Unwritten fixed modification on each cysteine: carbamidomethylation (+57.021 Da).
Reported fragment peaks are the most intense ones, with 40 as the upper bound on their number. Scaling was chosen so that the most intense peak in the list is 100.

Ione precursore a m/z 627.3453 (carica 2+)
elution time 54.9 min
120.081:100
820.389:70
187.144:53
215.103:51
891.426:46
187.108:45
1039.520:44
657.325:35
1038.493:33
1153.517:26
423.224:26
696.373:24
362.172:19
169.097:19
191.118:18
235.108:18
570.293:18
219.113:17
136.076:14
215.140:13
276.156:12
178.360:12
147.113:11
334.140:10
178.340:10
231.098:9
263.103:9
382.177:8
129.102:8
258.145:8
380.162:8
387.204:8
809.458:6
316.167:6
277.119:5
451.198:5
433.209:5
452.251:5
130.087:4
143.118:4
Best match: TITELPFFASK
Posterior probability: 0.80
Next best: anything else - 0.20
Interpreted peaks:
120.081  imm F
129.102  y1-H2O
130.087  y1-NH3
147.113  y1
187.144  a2
215.140  b2
452.251  y4
696.373  y6
809.458  y7

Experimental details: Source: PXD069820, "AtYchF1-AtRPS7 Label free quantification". Sample organism: Arabidopsis thaliana. Total protein from 11-day-old whole seedlings, chloroform-methanol precipitation, urea lysis, DTT/iodoacetamide, overnight tryptic digestion, C18 desalting; label-free LC-MS/MS on an Orbitrap Fusion Lumos. The protease here was trypsin. Which instrument and fragmentation? Orbitrap Fusion Lumos and HCD.